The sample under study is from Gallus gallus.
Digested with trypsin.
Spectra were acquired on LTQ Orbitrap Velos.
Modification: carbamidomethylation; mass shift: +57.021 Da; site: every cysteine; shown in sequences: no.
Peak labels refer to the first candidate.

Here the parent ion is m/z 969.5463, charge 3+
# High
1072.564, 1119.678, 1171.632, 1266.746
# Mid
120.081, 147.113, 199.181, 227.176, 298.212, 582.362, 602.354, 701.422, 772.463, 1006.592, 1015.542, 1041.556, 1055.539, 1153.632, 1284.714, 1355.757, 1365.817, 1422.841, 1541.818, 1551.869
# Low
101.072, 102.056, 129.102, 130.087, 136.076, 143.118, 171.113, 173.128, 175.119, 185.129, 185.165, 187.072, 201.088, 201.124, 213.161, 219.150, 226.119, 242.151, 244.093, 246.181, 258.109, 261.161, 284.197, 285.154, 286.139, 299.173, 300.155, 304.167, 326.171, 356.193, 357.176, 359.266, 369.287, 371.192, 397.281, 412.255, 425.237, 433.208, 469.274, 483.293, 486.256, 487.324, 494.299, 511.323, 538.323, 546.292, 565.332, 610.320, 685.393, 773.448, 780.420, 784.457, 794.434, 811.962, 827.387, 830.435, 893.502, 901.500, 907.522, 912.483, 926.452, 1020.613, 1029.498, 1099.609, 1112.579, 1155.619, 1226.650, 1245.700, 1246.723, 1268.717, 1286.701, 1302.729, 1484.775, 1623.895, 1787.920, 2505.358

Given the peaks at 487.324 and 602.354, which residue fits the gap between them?
The step is 115.030; aspartate (D) has residue mass 115.027 and matches it.

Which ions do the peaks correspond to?
101.072 is immonium Q | 102.056 is immonium E | 120.081 is immonium F | 129.102 is y1-H2O | 130.087 is y1-NH3 | 143.118 is internal-AV-CO | 147.113 is y1 | 171.113 is internal-AV | 185.129 is internal-IA | 185.165 is internal-LV-CO | 187.072 is internal-GE | 199.181 is a2 | 201.088 is internal-EA | 213.161 is internal-LV | 227.176 is b2 | 242.151 is internal-QL | 244.093 is internal-NE | 246.181 is y2 | 258.109 is internal-GEA | 261.161 is internal-LF | 284.197 is internal-IAV | 285.154 is internal-AVN | 286.139 is internal-VGE | 298.212 is b3 | 300.155 is internal-EAV | 304.167 is internal-FVG | 326.171 is internal-PDL | 356.193 is internal-AVNA | 357.176 is internal-DQL | 359.266 is y3 | 369.287 is a4 | 371.192 is internal-GEAL | 397.281 is b4 | 425.237 is internal-PDLV | 433.208 is internal-FVGE | 487.324 is y4 | 494.299 is b5-NH3 | 511.323 is b5 | 538.323 is internal-PDLVL | 565.332 is b6-NH3 | 582.362 is b6 | 602.354 is y5 | 685.393 is internal-PDLVLF | 701.422 is y6 | 772.463 is y7 | 794.434 is b8 | 901.500 is y8 | 907.522 is b9 | 1006.592 is b10 | 1015.542 is y9 | 1055.539 is y10-NH3 | 1072.564 is y10 | 1119.678 is b11 | 1153.632 is y11-H2O | 1171.632 is y11 | 1266.746 is b12 | 1284.714 is y12 | 1355.757 is y13 | 1365.817 is b13 | 1422.841 is b14 | 1541.818 is y15 | 1551.869 is b15

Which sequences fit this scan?
- LIAVNAPDLVLFVGEALVGNEAVDQLVK	very strong

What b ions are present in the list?
b2, b3, b4, b5, b6, b8, b9, b10, b11, b12, b13, b14 and b15.